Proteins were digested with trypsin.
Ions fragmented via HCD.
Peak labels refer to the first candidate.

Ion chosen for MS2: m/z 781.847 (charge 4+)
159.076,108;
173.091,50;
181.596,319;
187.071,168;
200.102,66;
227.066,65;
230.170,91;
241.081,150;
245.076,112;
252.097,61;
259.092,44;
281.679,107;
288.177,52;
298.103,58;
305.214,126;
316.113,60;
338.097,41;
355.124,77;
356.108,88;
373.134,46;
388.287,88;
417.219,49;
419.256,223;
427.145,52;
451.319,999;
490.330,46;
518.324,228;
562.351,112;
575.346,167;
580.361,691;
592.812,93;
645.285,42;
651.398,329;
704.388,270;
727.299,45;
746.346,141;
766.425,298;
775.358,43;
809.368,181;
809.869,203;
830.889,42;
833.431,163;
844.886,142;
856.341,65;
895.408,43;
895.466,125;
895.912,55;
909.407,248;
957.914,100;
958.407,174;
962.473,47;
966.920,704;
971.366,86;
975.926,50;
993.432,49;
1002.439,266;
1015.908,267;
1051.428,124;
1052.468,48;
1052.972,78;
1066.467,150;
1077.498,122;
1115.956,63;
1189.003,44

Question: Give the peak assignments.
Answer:
| m/z | ion |
|---|---|
| 451.319 | y1 |
| 966.920 | b15-H3PO4++ |
| 580.361 | y2 |
| 651.398 | y3 |
| 766.425 | y4 |
| 704.388 | b4 |
| 1015.908 | b15++ |
| 1002.439 | b16-H3PO4++ |
| 909.407 | b14-H3PO4++ |
| 518.324 | b2 |
| 419.256 | b1 |
| 809.869 | b12-H3PO4++ isotope |
| 809.368 | b12-H3PO4++ |
| 187.071 | internal GE |
| 575.346 | b3 |
| 833.431 | b5 |
| 241.081 | internal EE-H2O |
| 1066.467 | b17-H3PO4++ |
| 844.886 | b13-H3PO4++ |
| 746.346 | b10++ |
| 305.214 | intact tag |
| 895.466 | y5 |
| 1051.428 | b16++ |
| 1077.498 | b7 |
| 562.351 | y2-H2O |
| 245.076 | internal ED |
| 159.076 | internal GE-CO |
| 281.679 | y2-H2O++ |
| 355.124 | internal QED-H2O |
| 200.102 | internal AQ |
| 227.066 | internal ED-H2O |
| 316.113 | internal GEE |
| 298.103 | internal GEE-H2O |
| 962.473 | b6 |
| 490.330 | a2 |
| 373.134 | internal QED |
| 259.092 | internal EE |

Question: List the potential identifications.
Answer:
1) [TMTpro]-NVGEEEDEERGS[Phospho]AEDAQEDAEK[TMTpro] (confidence 99%)

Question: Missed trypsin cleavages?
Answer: Number missed: 1, directly after R10.

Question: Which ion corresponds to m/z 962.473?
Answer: At m/z 962.473 the ion is b6, which denotes the first 6 residues (NVGEEE), charge 1+.

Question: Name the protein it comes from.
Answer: Protein CLEC16A (Clec16a, Q80U30), residues 395 to 416.

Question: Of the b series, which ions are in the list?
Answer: b1, b2, b3, b4, b5, b6, b7, b10, b15 and b16.